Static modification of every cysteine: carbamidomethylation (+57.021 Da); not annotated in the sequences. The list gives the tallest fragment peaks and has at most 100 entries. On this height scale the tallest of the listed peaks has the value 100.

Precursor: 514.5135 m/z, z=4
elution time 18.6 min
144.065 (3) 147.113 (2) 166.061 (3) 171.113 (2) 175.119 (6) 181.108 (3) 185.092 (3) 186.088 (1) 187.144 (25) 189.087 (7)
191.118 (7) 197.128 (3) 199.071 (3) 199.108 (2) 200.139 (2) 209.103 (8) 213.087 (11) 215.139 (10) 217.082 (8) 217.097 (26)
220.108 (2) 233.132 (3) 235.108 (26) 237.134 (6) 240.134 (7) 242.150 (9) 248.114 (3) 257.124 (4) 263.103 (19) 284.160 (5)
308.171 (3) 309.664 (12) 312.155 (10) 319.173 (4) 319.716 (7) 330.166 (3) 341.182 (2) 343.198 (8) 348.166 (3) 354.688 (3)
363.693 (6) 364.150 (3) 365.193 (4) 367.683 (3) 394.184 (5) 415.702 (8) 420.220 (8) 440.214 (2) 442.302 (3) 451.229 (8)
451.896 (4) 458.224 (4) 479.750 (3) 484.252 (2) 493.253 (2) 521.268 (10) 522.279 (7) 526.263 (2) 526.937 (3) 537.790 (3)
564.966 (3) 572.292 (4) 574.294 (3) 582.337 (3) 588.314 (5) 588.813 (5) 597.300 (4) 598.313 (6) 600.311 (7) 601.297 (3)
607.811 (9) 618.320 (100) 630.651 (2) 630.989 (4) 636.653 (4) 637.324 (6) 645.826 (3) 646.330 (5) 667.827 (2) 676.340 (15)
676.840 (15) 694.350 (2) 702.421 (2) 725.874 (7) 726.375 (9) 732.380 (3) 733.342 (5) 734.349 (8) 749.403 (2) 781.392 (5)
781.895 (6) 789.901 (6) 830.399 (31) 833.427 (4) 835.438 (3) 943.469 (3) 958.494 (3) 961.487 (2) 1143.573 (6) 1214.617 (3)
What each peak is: y1 +R (175.119) | y3 +GS (319.173) | y4 +T (420.220) | y5 +T (521.268) | y6 +P (618.320) | y6^2 (309.664) | y7 +D (733.342) | y8 +P (830.399) | y8^2 (415.702) | y9 +K (958.494) | y9^2 (479.750) | y11 +GQ (1143.573) | y11^2 (572.292) | y12 +A (1214.617) | y12^2 (607.811) | y13^2 +H (676.340) | y13^3 (451.229) | y14^2 +V (725.874) | y14^3 (484.252) | y15^2 +Q (789.901) | y15^3 (526.937) | y17^3 +TL (598.313) | y18^3 +D (636.653) | b2 +FD (263.103) | b3 +T (364.150) | y6-H2O (600.311) | y6-NH3 (601.297) | y13-NH3^2 (667.827) | y15-NH3^2 (781.392) | a2 (235.108) | internal PT-CO (171.113) | internal HA-CO (181.108) | internal PD-CO (185.092) | internal GQ (186.088) | internal TL-CO (187.144) | internal DT-CO (189.087) | internal TL-H2O (197.128) | internal DT-H2O (199.071) | internal PT (199.108) | internal HA (209.103) | internal PD (213.087) | internal TL (215.139) | internal DT (217.082) | internal VH (237.134) | internal LQ (242.150) | internal AGQ (257.124) | internal VHA (308.171) | internal DTL-H2O (312.155) | internal DTL (330.166) | internal KPD (341.182) | internal TLQ (343.198) | internal QVH (365.193) | internal HAGQ (394.184) | internal DTLQ (458.224) | y13^2 M+1 (676.840) | y14^2 M+1 (726.375) | y15-NH3^2 M+1 (781.895)
Peptide candidates:
- FDTLQVHAGQKPDPTTGSR [firm]
Modifications: none
Elemental formula: C88H139N27O30
Error: +3.3 ppm
Bond coverage: 16 of 18
Source protein: O-acetylhomoserine/O-acetylserine sulfhydrylase (Cthe_1842, A3DGI4)
Residues: 8-26
Taxon: Acetivibrio thermocellus
Order taken from the database: G9-Q10, G17-S18

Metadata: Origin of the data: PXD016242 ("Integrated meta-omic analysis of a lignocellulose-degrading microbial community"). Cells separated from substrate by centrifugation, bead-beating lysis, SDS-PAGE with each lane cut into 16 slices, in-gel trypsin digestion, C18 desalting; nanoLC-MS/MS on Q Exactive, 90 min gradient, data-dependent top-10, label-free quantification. Experimental condition: organism: SEM1b microbial consortium (Ruminiclostridium thermocellum, Coprothermobacter proteolyticus, Methanothermobacter thermautotrophicus and others); material: cells from culture; medium: spruce cellulose medium; time: 23 h. The protease here was trypsin. Fragmentation was carried out by HCD, with Q Exactive as the instrument.